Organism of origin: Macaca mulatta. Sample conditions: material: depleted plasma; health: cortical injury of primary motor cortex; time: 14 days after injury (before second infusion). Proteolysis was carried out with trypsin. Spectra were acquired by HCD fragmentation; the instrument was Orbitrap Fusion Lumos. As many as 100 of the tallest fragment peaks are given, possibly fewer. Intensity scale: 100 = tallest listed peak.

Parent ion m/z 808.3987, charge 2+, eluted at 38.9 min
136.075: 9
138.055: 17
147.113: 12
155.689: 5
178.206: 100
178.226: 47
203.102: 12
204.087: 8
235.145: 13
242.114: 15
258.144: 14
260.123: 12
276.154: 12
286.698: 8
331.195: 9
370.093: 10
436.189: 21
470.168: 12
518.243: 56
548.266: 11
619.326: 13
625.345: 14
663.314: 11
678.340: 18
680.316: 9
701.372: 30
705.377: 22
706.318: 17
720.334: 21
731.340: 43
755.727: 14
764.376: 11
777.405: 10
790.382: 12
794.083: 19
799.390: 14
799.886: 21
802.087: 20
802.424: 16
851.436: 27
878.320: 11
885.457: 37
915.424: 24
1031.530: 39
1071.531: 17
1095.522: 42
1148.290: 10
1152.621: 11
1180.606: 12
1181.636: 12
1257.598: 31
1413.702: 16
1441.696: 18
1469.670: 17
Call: TTGVWRPSPPTC(+57.02)EK [99%]
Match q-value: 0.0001; Order taken from the database: P7-S8, P9-T11
Assigned peaks:
* 147.11 = y1
* 203.10 = b2
* 242.11 = b3-H2O
* 258.14 = y2-H2O
* 260.12 = b3
* 276.15 = y2
* 436.19 = y3
* 701.37 = b6
* 731.34 = y6
* 799.39 = precursor-H2O^2
* 799.89 = precursor-NH3^2
* 885.46 = b8
* 915.42 = y8
* 1071.53 = y9
* 1152.62 = a11
* 1180.61 = b11
* 1257.60 = y10
* 1413.70 = y12
* 1441.70 = a13
* 1469.67 = b13